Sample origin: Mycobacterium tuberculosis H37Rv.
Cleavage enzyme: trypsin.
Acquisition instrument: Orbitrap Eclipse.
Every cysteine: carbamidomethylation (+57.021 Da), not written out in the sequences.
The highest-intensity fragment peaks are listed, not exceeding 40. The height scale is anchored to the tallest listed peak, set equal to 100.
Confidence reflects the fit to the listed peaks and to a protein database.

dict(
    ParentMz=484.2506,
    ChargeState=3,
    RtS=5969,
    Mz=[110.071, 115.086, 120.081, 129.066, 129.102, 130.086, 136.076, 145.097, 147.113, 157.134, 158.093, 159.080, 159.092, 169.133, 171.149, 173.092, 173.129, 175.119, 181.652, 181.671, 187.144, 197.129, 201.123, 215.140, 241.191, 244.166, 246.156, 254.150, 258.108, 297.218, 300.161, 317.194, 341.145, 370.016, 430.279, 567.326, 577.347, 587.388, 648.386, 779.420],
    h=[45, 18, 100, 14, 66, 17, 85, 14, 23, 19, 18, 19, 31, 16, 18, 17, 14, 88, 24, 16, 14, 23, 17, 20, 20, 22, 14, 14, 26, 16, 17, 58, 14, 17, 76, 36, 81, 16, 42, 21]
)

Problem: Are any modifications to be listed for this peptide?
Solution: None.

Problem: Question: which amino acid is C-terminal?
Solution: R, that is, arginine.

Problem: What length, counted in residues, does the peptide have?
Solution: A total of 14 residues.

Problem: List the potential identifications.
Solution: AGEITAEMAFIAAR
Chance of being right: 99%

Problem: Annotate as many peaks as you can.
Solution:
imm(F)	120.081
y1	175.119
y5	577.347
y4	430.279
y3	317.194
y6	648.386
b3	258.108
int IT-H2O	197.129
y7	779.420
int IT	215.140
y1-NH3	158.093
int TA	173.092
int TA-CO	145.097
int IT-CO	187.144
b2	129.066
y2	246.156

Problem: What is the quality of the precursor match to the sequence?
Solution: The expected m/z is 484.2501, making the error +0.9 ppm.

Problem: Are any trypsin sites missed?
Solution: Missed sites: 0.